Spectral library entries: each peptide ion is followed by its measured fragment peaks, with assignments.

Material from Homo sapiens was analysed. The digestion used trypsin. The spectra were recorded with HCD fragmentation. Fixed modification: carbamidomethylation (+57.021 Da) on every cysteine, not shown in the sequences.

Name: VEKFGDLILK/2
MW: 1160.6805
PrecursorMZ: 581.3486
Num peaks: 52
110.072 4
111.556 8
117.539 3
120.081 10 F immonium
122.375 4
129.102 100 y_1-H2O
130.087 21 y_1-NH3
131.756 3
136.076 26
143.118 5
147.070 3
147.103 3
147.113 33 y_1
153.509 3
173.128 4
175.119 12
183.113 10
183.150 4
187.144 12
201.123 40 a_2
203.128 4
215.137 6
218.757 5
229.117 11 b_2
240.134 25
242.186 5 y_2-H2O
245.078 6
260.197 27 y_2
286.140 7 int. GDL
299.138 22
320.123 4 int. FGD
405.210 5 int. EKF
433.204 21
446.230 7
458.779 7 y_8-NH3²⁺
459.194 6
459.274 7
467.293 8 y_8²⁺
486.368 8 y_4
489.260 5
518.298 10
522.808 12 y_9-H2O²⁺
546.293 19
561.307 6 b_5
571.831 7
631.519 6
658.410 27 y_6
763.391 7
805.485 66 y_7
835.415 8
933.576 33 y_8
934.560 7
Estimated probability: 99%

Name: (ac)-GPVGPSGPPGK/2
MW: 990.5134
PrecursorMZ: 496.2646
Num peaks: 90
110.071 4
120.081 4
127.086 27 int. GP-CO
129.102 8 y_1-H2O
130.086 4 y_1-NH3
136.076 7
139.050 3
143.081 3
147.113 8 y_1
155.081 35 int. GP
169.097 75 a_2
169.133 19 int. PV-CO
171.076 5
175.119 8
175.144 4
197.092 52 b_2
197.128 6 int. PV
200.139 3
204.134 7 y_2
210.025 5
212.103 3
221.128 4
224.103 4 int. GPS-H2O
226.155 3
236.102 3
242.114 5 int. GPS
251.102 4
254.150 8 int. PVG
270.146 3
270.150 3
281.125 5
283.176 4 y_3-H2O
296.160 13 b_3
299.135 5 int. GPSG
301.188 12 y_3
303.202 4
309.154 3 int. GPPG
311.171 9 y_7-H2O²⁺
320.176 4 y_7²⁺
325.187 3 a_4
329.193 3
332.144 3
335.170 4 b_4-H2O
339.166 5 int. PSGP
353.182 13 b_4
357.180 3
378.176 6
380.230 6 y_4-H2O
382.207 3
394.182 3
396.187 7
398.239 50 y_4
422.239 12
425.212 3
432.222 3 b_5-H2O
437.249 4
442.240 15
446.747 10 y_10²⁺
455.260 30 y_5
465.219 3
477.244 6
479.260 7
493.240 3 int. PSGPPG
534.266 2
539.294 5
542.293 12 y_6
550.262 4
566.292 4
568.272 4
574.269 3
596.314 11
600.311 3
621.334 4 y_7-H2O
639.345 42 y_7
645.336 3
661.300 5
663.346 9
678.358 6 y_8-H2O
696.367 100 y_8
709.402 3
713.357 9
720.367 18
743.287 7
763.348 3
795.435 33 y_9
806.451 3
819.434 4
863.471 3
906.351 19
976.519 20
Estimated probability: 99%

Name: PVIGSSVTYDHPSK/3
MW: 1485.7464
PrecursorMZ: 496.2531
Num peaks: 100
110.071 15 H immonium
129.102 14 y_1-H2O
130.086 5 y_1-NH3
136.075 19 Y immonium
145.060 2 int. GS
147.112 9 y_1
159.112 5
169.133 100 a_2
171.112 9 int. IG
185.092 2 int. PS
185.164 13 int. VI-CO
197.128 53 b_2
201.123 2 int. VT
213.159 5 int. VI
214.082 5
225.097 6 int. DH-CO
234.144 10 y_2
235.118 12 int. HP
237.122 12
240.133 2 int. IGS-H2O
249.122 4
253.093 8 int. DH
255.018 6
257.155 2
258.144 5 int. IGS
261.653 5
284.009 2
285.155 4
309.154 4
310.212 9 b_3
313.148 8
313.185 7 y_3-H2O
327.165 5
331.160 4 int. GSSV
331.196 45 y_3
339.202 2
341.181 2
362.204 2
367.233 8 b_4
373.674 5 y_6²⁺
380.143 2 int. TYD
398.145 2
398.240 2
410.200 7
415.197 2 y_7-H2O²⁺
416.155 12 int. YDH
416.248 4
424.200 15 y_7²⁺
426.232 5
428.216 2
436.255 6 b_5-H2O
444.244 2
450.244 13 y_4-H2O
454.267 7 b_5
454.971 12
455.963 4
465.954 5
468.255 26 y_4
478.978 3
481.247 2
481.767 4
489.205 10
505.274 9
506.266 5
506.979 2
508.246 2 y_9-H2O²⁺
513.301 9 a_6
517.198 17
523.286 27 b_6-H2O
541.296 19 b_6
560.765 4 y_10²⁺
565.271 5 y_5-H2O
580.275 4 y_11-H2O²⁺
583.282 21 y_5
589.276 11 y_11²⁺
620.821 3
622.352 8 b_7-H2O
626.349 6
636.809 4 y_12-H2O²⁺
645.818 11 y_12²⁺
654.321 7
671.339 9
695.856 2
719.294 2
723.398 4 b_8-H2O
728.331 5 y_6-H2O
746.341 37 y_6
808.461 3
819.362 4
825.483 13
829.379 9 y_7-H2O
836.429 5
836.918 4
847.390 84 y_7
946.455 10 y_8
960.439 4
1033.488 10 y_9
1120.525 4 y_10
1159.545 2
1177.539 15 y_11
Estimated probability: 99%

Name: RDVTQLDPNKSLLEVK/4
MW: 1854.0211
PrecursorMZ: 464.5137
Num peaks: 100
101.071 28 Q immonium
102.055 4 E immonium
110.072 4
120.081 67
129.066 11
129.102 32 y_1-H2O
130.086 18 y_1-NH3
136.076 3
137.117 4
143.118 3
147.113 32 y_1
167.081 4
171.113 4
172.107 15
173.128 2 int. VT-CO
184.108 3 int. PN-CO
185.128 13
187.144 24
195.076 2
197.129 15
201.123 8 int. VT
212.103 19 int. PN
213.087 4 int. DP
215.140 9 int. LE-CO
217.098 3
227.625 21 b_4-H2O²⁺
228.172 3 y_2-H2O
229.119 9 int. LD
230.115 3 int. TQ
233.165 24
236.137 4
236.630 3 b_4²⁺
243.134 3 int. LE
246.181 44 y_2
272.135 54 b_2
291.654 8 b_5-H2O²⁺
323.171 7
340.158 3
340.199 10 int. PNK
343.209 23 y_9³⁺
357.213 9 y_3-H2O
371.204 63 b_3
375.226 7 y_3
378.128 3
384.266 3
388.256 24
428.223 13
443.248 3 int. SLLE
444.261 8
445.256 4
448.784 4
452.282 4
452.778 26
454.240 48 b_4-H2O
471.267 12
472.252 38 b_4
472.789 16
473.296 3
488.310 15 y_4
489.276 17
505.311 3 y_9-H2O²⁺
505.801 14 y_9-NH3²⁺
509.793 2
510.291 30
514.311 100 y_9²⁺
529.331 8
539.259 3
556.288 3
563.313 7 y_10-NH3²⁺
564.326 6
564.850 22
567.304 4
567.805 63
571.825 31 y_10²⁺
600.309 62 b_5
601.389 5 y_5
613.357 4
621.871 18
628.361 18 y_11²⁺
637.347 7
640.837 8
641.339 75
646.360 2
668.372 3
679.329 3
683.883 17 y_12-NH3²⁺
688.428 29 y_6
712.434 20
713.425 9
757.480 7
775.506 3
782.437 11
816.517 15 y_7
828.418 9 b_7
856.926 3
881.504 5
930.557 8 y_8
1027.608 8 y_9
1028.606 9 y_9 M+1
1846.468 3
Estimated probability: 99%

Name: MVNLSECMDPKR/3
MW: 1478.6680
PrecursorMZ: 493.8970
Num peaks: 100
100.076 2
102.056 5 E immonium
104.053 30 M immonium
110.071 14
120.081 26
127.087 4
129.066 2
129.102 27
130.086 6
133.043 6 C(cam) immonium
133.127 6
136.076 4
137.104 3
137.116 14
141.102 3
143.118 2
145.097 3
147.113 6
155.081 3
155.117 8
155.128 2
158.100 42
169.134 10
171.076 3
173.092 3
173.128 3
175.119 15 y_1
183.113 7
185.127 5
185.165 2
187.144 15
189.088 3
197.128 4
199.180 7
200.140 53
200.637 10 y_3²⁺
201.124 26
203.121 100 a_2
203.140 3
205.116 2
214.120 12
216.098 11
217.081 3
228.135 20
231.116 19 b_2
235.119 4
261.161 3
315.168 3 int. NLS
327.203 2 int. VNL
329.183 11
341.131 3
345.159 12 b_3
370.240 12
377.113 3 int. SEC
379.251 55
382.224 3
389.238 3
397.244 3
400.267 53 y_3
403.686 7 y_6²⁺
426.243 3
435.293 2
435.793 28
436.239 2
440.245 2
442.271 3
461.293 2
468.202 2 y_7²⁺
469.747 2
504.262 6
511.723 19 y_8²⁺
515.292 7 y_4
543.344 3
551.793 3
556.813 6
560.802 15
568.265 11 y_9²⁺
573.258 7
583.300 3
590.806 2
612.348 8
616.774 7 y_10-NH3²⁺
625.281 14 y_10²⁺
625.790 9
646.330 12 y_5
647.342 6
658.857 11
712.394 2
718.936 2
725.432 3
739.477 2
757.504 10
758.496 6
806.362 23 y_6
813.460 7
838.512 3
935.411 16 y_7
936.401 10
1004.437 3 y_8-H2O
1022.437 48 y_8
Estimated probability: 99%